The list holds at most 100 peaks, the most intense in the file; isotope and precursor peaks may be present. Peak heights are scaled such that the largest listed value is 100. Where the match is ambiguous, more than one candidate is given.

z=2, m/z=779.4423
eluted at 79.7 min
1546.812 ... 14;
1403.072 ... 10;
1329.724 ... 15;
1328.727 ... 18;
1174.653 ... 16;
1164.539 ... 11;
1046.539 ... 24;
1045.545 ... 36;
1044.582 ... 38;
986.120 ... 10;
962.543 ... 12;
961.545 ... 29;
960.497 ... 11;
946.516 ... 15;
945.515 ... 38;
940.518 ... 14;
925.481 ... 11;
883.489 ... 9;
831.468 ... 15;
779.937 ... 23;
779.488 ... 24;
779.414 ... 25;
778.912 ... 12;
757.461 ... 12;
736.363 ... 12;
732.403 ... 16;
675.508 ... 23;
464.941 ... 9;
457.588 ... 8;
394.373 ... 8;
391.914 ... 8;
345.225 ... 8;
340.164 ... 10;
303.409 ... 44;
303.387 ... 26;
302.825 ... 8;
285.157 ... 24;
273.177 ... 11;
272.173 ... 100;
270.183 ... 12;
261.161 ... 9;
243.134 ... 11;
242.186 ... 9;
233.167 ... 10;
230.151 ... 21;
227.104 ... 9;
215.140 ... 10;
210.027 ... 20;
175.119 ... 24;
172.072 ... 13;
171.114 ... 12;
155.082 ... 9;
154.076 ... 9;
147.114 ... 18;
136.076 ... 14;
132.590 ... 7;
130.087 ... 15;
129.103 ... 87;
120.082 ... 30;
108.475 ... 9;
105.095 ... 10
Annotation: 175.119 [y1 +R] | 345.225 [y3 +GI] | 732.403 [y7] | 831.468 [y8 +V] | 945.515 [y9 +N] | 1044.582 [y10 +V] | 1328.727 [y13 +GNI] | 230.151 [b2 +TK] | 946.516 [y9 M+1] | 1329.724 [y13 M+1]
Leading candidate: TKGNIVNVSSVNGIR, probability 0.99
Mods: none
Formula: C65H116N22O22
Monoisotopic mass: 1556.8635 Da
Cleavages seen: 7 of 14
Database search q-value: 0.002
Precursor neutral mass: 1556.870 Da

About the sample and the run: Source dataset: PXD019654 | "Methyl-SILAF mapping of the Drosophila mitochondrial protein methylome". Species sampled: Drosophila melanogaster. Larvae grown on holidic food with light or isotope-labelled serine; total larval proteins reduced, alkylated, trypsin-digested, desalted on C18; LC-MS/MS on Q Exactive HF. Digestion: trypsin. Fragmentation technique: HCD.